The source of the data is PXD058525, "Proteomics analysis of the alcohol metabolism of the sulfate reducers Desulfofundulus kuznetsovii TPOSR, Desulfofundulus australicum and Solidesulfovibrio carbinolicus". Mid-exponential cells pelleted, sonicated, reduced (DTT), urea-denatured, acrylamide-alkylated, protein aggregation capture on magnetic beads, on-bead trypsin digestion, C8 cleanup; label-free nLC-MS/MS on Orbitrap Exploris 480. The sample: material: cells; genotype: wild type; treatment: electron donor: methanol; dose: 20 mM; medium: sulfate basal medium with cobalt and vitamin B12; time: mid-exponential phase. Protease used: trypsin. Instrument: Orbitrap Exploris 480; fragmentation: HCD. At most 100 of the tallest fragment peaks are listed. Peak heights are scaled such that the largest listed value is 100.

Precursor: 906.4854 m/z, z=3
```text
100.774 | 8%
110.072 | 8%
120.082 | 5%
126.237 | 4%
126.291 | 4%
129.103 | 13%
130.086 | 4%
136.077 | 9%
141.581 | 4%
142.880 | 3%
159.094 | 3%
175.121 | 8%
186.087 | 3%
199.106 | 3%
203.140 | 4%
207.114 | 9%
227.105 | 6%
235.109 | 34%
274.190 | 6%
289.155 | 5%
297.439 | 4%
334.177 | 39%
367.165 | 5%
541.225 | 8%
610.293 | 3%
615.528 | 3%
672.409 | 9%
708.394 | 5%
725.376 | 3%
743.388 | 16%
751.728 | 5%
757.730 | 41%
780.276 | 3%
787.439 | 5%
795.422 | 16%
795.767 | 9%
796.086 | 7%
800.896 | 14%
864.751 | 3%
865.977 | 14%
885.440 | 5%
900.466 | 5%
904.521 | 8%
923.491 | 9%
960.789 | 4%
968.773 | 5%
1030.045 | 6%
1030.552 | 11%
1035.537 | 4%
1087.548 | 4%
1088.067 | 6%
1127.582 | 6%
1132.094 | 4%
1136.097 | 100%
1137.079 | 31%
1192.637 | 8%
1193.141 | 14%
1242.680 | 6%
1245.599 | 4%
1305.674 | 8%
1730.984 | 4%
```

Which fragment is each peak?
175.121,y1 +R
274.190,y2 +V
672.409,y6
787.439,y7 +D
1305.674,y12
1730.984,y16
865.977,y16(2+)
923.491,y17(2+) +D
1030.045,y19(2+) +NV
1087.548,y20(2+) +D
1136.097,y21(2+) +P
1192.637,y22(2+) +L
795.422,y22(3+)
235.109,b2 +SF
334.177,b3 +V
1127.582,y21-NH3(2+)
207.114,a2
900.466,precursor-H2O(3+)
541.225,internal PDNVD
120.082,immonium F
1030.552,y19(2+) iso1
1193.141,y22(2+) iso1

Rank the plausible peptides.
SFVLPDNVDPTKVTASMKDGVLEVR (0.99)